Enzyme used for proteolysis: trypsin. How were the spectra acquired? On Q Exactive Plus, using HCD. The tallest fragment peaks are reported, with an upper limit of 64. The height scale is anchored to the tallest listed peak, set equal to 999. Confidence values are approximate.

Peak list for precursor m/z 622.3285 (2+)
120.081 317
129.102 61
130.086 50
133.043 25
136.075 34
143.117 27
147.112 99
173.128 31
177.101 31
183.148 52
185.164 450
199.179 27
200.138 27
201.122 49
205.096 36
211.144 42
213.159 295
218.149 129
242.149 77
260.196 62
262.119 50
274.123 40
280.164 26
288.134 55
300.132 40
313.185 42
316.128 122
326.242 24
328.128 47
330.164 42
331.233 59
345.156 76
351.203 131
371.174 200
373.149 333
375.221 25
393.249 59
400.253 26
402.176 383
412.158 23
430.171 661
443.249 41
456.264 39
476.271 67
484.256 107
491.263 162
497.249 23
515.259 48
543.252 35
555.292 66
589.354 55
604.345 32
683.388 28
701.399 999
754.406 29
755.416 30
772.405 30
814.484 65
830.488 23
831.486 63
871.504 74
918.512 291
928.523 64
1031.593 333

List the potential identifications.
(-17.03)-QGFGGLPIC(+57.02)IAK
Probability correct: 99%

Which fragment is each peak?
147.112	y1
218.149	y2
331.233	y3
491.263	y4
604.345	y5
701.399	y6
351.203	y6^2
814.484	y7
871.504	y8
928.523	y9
316.128	b3
373.149	b4
430.171	b5
543.252	b6
129.102	y1-H2O
130.086	y1-NH3
200.138	y2-H2O
201.122	y2-NH3
412.158	b5-H2O
288.134	a3
345.156	a4
402.176	a5
515.259	a6
177.101	internal-GF-CO
183.148	internal-LP-CO
205.096	internal-GF
211.144	internal-LP
262.119	internal-GFG
274.123	internal-IC(+57.02)
371.174	internal-PIC(+57.02)
484.256	internal-LPIC(+57.02)
555.292	internal-PIC(+57.02)IA
120.081	immonium F
133.043	immonium C(cam)
Another precursor seems to contribute: VIISELLTDLK [z=2] - b2 213.159, y2 260.196, b3 326.242, y3 375.221, y4 476.271, y5 589.354, y8 918.512, y9 1031.593